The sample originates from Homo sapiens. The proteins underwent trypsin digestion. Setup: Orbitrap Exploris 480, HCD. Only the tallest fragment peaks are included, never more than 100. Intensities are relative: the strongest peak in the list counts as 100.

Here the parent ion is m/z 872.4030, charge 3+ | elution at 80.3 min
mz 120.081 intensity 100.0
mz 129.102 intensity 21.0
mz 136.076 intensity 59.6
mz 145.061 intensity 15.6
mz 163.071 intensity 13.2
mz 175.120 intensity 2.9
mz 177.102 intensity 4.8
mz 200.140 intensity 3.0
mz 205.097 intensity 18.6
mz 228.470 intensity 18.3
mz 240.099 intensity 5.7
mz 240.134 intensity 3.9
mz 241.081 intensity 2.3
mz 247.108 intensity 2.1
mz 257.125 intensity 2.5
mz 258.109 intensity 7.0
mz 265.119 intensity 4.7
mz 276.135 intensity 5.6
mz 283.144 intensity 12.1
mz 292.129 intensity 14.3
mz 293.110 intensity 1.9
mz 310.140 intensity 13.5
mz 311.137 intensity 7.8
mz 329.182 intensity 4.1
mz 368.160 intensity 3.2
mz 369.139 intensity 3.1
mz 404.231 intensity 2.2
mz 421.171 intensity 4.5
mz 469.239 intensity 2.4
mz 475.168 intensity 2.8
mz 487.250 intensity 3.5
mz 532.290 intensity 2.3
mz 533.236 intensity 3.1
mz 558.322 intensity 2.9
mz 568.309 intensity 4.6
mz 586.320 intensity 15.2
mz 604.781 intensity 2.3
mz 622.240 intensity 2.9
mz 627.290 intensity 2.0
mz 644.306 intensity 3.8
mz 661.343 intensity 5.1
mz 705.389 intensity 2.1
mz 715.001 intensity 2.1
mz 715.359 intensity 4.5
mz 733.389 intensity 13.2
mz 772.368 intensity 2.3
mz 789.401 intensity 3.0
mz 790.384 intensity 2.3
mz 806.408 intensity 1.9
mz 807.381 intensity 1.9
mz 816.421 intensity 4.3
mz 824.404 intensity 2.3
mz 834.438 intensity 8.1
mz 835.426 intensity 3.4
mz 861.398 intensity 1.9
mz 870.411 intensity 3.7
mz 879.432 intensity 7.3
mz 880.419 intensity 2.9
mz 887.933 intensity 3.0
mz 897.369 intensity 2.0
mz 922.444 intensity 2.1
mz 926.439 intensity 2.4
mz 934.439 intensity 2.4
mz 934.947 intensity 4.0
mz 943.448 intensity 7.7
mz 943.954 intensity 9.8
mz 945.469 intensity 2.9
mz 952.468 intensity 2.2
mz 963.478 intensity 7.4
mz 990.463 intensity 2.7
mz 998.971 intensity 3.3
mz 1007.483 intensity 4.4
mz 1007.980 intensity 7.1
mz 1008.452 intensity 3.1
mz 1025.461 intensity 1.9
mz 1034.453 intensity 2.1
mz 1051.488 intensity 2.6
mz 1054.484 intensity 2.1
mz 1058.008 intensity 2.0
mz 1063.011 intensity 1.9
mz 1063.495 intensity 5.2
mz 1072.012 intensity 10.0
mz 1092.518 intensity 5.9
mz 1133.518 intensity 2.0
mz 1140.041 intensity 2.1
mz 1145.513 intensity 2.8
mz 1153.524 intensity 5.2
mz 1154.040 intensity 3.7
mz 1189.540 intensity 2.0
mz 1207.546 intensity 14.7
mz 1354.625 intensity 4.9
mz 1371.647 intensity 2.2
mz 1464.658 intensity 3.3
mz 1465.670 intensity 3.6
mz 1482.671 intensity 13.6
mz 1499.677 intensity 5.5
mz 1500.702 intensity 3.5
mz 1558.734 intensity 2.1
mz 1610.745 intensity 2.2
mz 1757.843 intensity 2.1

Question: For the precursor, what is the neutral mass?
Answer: It comes to 2614.187 Da, via (m/z − 1.00728) × 3.

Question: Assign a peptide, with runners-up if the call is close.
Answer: KAEGTVFTEEDFQKFQQEYFGS [very strong]

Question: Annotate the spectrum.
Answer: 163.07 = y2, 310.14 = y3, 1133.52 = y9, 200.14 = b2, 329.18 = b3, 487.25 = b5, 586.32 = b6, 733.39 = b7, 834.44 = b8, 963.48 = b9, 1092.52 = b10, 1207.55 = b11, 1354.63 = b12, 1482.67 = b13, 1610.75 = b14, 1757.84 = b15, 879.43 = b15^2, 943.45 = b16^2, 1007.48 = b17^2, 1072.01 = b18^2, 1153.52 = b19^2, 145.06 = y2-H2O, 292.13 = y3-H2O, 469.24 = b5-H2O, 568.31 = b6-H2O, 816.42 = b8-H2O, 945.47 = b9-H2O, 1189.54 = b11-H2O, 1464.66 = b13-H2O, 1465.67 = b13-NH3, 870.41 = b15-H2O^2, 934.44 = b16-H2O^2, 934.95 = b16-NH3^2, 998.97 = b17-NH3^2, 1063.01 = b18-H2O^2, 1063.50 = b18-NH3^2, 558.32 = a6, 705.39 = a7, 177.10 = internal FG-CO, 205.10 = internal FG, 240.10 = internal QE-H2O, 257.13 = internal QQ, 258.11 = internal QE, 276.14 = internal FQ, 283.14 = internal YF-CO, 311.14 = internal YF, 368.16 = internal YFG, 404.23 = internal FQK, 421.17 = internal QEY, 475.17 = internal TEED, 532.29 = internal QKFQ, 533.24 = internal FQQE, 120.08 = imm F, 136.08 = imm Y, 943.95 = b16^2 iso1, 1007.98 = b17^2 iso1

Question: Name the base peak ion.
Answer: m/z 120.081 is labelled imm F, which refers to the immonium ion of phenylalanine.

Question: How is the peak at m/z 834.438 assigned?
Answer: The peak at m/z 834.438 is the ion b8, which here means the first 8 residues (KAEGTVFT), charge 1+.